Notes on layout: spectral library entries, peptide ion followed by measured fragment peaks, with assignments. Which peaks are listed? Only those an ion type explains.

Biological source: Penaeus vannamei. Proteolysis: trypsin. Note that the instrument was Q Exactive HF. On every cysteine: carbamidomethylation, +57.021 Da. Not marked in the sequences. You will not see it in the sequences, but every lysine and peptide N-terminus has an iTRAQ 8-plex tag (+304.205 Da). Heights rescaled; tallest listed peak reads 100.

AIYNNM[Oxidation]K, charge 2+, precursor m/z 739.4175
305.208=40 cleaved tag
348.253=8 a1
376.246=100 b1
451.314=35 y1
461.335=14 a2
489.330=56 b2
534.351=11 y2-64
652.394=16 b3
762.436=13 y4-64
766.428=15 b4
880.471=12 b5
925.498=22 y5-64
963.518=8 b6-64
989.502=9 y5
How sure: 0.98